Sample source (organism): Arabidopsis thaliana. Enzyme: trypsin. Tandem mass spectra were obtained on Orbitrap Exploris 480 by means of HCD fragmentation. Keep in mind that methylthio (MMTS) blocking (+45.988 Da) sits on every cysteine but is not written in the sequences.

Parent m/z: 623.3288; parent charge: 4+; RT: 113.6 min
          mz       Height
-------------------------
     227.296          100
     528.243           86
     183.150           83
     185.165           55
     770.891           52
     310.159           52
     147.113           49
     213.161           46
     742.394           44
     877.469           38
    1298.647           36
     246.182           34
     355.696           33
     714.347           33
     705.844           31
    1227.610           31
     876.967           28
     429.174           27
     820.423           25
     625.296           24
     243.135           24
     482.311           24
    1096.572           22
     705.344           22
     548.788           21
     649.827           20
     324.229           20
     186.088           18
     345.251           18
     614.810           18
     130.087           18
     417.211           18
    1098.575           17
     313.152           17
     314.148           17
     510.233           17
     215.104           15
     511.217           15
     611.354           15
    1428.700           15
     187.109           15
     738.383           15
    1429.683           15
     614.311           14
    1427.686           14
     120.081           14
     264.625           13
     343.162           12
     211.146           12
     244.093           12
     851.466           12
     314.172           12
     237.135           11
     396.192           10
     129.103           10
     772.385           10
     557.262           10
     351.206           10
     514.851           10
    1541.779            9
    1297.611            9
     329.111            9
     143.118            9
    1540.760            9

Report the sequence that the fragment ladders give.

Given a precursor m/z of 623.3288 and a charge of 4+, the neutral mass equals 2489.286 Da.

From a start of water plus a proton (19.018), the y ions read from the C-terminal end:
y1 147.113: +128.095 = K
y2 246.182: +99.069 = V
y3 345.251: +99.069 = V
y4 482.311: +137.060 = H
y5 611.354: +129.043 = E
y6 742.394: +131.040 = M
y7 1096.572: +354.178 = K(+226.08)
y8 1227.610: +131.038 = M
y9 1298.647: +71.037 = A
y10 1427.686: +129.039 = E
Mass difference, last y ion to MH+: 1062.61 = an unread stretch

b series, N-terminal end first, starting from the mass of a proton (1.007):
b2 215.104: +214.097 = a gap that could be D + V
b3 343.162: +128.058 = Q
b5 528.243: +185.081 = a gap that could be A + N, or G + Q
b6 625.296: +97.053 = P
b7 738.383: +113.087 = L/I
b8 851.466: +113.083 = L/I

Given the precursor mass, the b ion at 851.466 and the y ion at 1427.686 break bonds that are 212.15 apart: a gap that could be L/I + V

That gives {214.097}Q{185.081}PLL{212.15}EAMK(+226.08)MEHVVK; these steps do not settle the rest. I and L are not distinguished.

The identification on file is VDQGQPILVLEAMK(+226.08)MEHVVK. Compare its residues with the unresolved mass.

VD weighs 214.095, for the gap of 214.097.
GQ weighs 185.080, for the gap of 185.081.
VL weighs 212.152, for the gap of 212.15.
Total: 2489.284 Da calculated, 2489.286 Da from the precursor.

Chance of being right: 90%
Peak assignments:
y1-H2O 129.10
y1-NH3 130.09
y1 147.11
internal PI-CO 183.15
internal LV-CO 185.17
internal QG 186.09
a2 187.11
internal PI 211.15
internal LV 213.16
b2 215.10
internal HV 237.14
internal LE 243.14
internal DQ 244.09
y2 246.18
internal QGQ 314.15
internal LEA 314.17
internal PIL 324.23
b3 343.16
y3 345.25
internal DQGQ 429.17
y4 482.31
b5-H2O 510.23
b5-NH3 511.22
b5 528.24
y7++ 548.79
internal AMK(+226.08) 557.26
y5 611.35
y8++ 614.31
y8++ 13C 614.81
b6 625.30
y9++ 649.83
y10-H2O++ 705.34
y10-H2O++ 13C 705.84
y10++ 714.35
b7 738.38
y6 742.39
y11++ 770.89
y12++ 820.42
b8 851.47
y13++ 876.97
y13++ 13C 877.47
y7 1096.57
y8 1227.61
y9 1298.65
y10 1427.69
y10 13C 1428.70